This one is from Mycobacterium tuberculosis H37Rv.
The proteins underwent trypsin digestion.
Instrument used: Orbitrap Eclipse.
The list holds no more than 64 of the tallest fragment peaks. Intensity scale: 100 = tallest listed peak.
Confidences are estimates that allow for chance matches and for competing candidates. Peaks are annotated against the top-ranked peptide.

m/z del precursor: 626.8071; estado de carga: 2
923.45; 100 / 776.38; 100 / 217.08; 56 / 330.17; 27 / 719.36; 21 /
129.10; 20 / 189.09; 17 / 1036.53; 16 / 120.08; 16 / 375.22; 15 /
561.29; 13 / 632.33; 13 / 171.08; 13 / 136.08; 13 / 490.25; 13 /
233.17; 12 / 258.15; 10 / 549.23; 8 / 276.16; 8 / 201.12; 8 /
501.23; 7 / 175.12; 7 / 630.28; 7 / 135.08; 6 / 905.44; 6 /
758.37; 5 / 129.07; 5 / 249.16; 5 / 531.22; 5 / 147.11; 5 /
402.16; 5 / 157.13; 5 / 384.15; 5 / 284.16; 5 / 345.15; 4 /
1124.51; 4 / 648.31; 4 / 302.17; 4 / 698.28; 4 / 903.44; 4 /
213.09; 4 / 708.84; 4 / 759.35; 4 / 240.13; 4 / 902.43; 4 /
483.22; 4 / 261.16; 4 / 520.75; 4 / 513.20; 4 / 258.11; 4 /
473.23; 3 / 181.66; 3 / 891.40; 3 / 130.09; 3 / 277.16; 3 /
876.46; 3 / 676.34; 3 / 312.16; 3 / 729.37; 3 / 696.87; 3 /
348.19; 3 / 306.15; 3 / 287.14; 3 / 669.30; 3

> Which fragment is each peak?
| m/z | ion |
|---|---|
| 147.11 | y1+ |
| 276.16 | y2+ |
| 375.22 | y3+ |
| 490.25 | y4+ |
| 561.29 | y5+ |
| 632.33 | y6+ |
| 719.36 | y7+ |
| 776.38 | y8+ |
| 923.45 | y9+ |
| 1036.53 | y10+ |
| 217.08 | b2+ |
| 330.17 | b3+ |
| 129.10 | y1-H2O+ |
| 130.09 | y1-NH3+ |
| 258.15 | y2-H2O+ |
| 758.37 | y8-H2O+ |
| 759.35 | y8-NH3+ |
| 905.44 | y9-H2O+ |
| 312.16 | b3-H2O+ |
| 189.09 | a2+ |
| 302.17 | a3+ |
| 233.17 | int(IF-CO) |
| 258.11 | int(AAD) |
| 261.16 | int(IF) |
| 287.14 | int(GSAA) |
| 120.08 | imm. F |

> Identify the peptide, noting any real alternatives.
TDIFGSAADVEK
Est. probability: 99%

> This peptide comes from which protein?
Glutamate synthase [NADPH] large chain (gltB, P96218), residues 271 to 282.